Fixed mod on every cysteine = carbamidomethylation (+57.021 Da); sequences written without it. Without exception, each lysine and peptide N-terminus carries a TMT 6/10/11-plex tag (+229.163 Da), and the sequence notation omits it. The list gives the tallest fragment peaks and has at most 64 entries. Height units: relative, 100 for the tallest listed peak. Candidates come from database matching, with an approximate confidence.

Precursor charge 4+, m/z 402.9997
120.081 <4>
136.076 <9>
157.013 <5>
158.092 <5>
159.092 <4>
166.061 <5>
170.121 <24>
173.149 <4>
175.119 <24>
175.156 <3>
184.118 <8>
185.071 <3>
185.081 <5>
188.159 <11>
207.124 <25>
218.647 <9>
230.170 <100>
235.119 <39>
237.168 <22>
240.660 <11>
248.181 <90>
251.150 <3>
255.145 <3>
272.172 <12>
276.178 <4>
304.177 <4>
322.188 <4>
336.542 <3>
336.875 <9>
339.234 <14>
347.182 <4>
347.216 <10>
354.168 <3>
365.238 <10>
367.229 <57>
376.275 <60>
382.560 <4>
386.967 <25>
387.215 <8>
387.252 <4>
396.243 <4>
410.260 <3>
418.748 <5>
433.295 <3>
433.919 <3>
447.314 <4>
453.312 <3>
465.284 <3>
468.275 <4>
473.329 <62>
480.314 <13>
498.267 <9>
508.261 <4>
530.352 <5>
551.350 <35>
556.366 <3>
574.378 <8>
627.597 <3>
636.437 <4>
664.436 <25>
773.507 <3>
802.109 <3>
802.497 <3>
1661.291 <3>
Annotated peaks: 376.275 [y1 +K], 473.329 [y2 +P], 237.168 [y2^2], 574.378 [y3 +T], 367.229 [b1 +H], 184.118 [b1^2], 480.314 [b2 +L], 240.660 [b2^2], 551.350 [b3 +A], 276.178 [b3^2], 664.436 [b4 +L], 556.366 [y3-H2O], 347.216 [y4-H2O^2], 339.234 [a1], 636.437 [a4], 322.188 [int(ALH)], 230.170 [tag ion]
Candidate peptides: {"HLALHPHTPK": "very strong, 99%"}
PTMs: only the fixed ones; Elemental formula: C69[13C]8H123N19[15N]2O16; Calculated monoisotopic mass: 1607.9666 Da; Error: +1.9 ppm; Matched intensity: 51%; Backbone bonds with an ion: 7 of 9; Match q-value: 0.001; Organism: Homo sapiens; Measured neutral mass: 1607.970 Da; Order taken from the database: H5-H7

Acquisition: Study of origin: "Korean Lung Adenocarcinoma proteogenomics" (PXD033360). The sample material stems from Homo sapiens. Experimental condition: material: lung tissue; clinical group: never-smoker lung adenocarcinoma without EGFR or ALK alteration; extract: tryptic peptides, high-pH reversed-phase fraction, global proteome; fraction: 17. The protease used was trypsin. The fragmentation method was HCD, and the measurements were made on Q Exactive.